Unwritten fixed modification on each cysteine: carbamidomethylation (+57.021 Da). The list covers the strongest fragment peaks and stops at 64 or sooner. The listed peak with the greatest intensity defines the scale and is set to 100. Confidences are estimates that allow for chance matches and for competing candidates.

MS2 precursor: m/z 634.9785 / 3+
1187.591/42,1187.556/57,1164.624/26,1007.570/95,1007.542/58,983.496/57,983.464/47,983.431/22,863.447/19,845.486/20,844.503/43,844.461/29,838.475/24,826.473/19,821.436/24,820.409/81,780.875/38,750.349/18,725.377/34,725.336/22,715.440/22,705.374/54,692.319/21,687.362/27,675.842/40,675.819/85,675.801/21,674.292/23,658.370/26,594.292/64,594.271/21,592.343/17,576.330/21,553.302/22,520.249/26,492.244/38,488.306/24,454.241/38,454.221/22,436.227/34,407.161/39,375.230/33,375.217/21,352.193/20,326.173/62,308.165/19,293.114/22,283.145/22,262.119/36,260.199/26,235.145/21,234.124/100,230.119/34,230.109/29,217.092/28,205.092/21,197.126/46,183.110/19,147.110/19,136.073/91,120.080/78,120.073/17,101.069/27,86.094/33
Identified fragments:
147.110  y1
576.330  y4
705.374  y5
820.409  y6
983.464  y7
492.244  y7 2+
1187.556  y9
594.271  y9 2+
675.819  y10 2+
725.336  y11 2+
326.173  b3
454.221  b4
553.302  b5
687.362  y5-H2O
780.875  y12-NH3 2+
308.165  b3-H2O
436.227  b4-H2O
197.126  a2
86.094  Imm-L/I
120.080  Imm-F
136.073  Imm-Y
Possible identities: {"[Gln->pyro-Glu]-QITQVYGFYDECLRK": "99%"}
Modified residues: cyclisation to pyroglutamate on the N-terminus
Measured neutral mass: 1901.914 Da
Residues the ladder does not order: Q1-T3, G7-F8, C12-R14

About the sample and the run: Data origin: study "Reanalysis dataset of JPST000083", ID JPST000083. Sample species: Homo sapiens. iPSC protein digest analysed without prefractionation on a two-meter monolithic silica C18 capillary column coupled to a TripleTOF 5600; data searched with ProteinPilot, X!Tandem and Comet against UniProt/Swiss-Prot human. Conditions of this sample: strain: 414C2 induced pluripotent stem cell line; material: cells. Cleaved with trypsin. Spectra from TripleTOF 5600.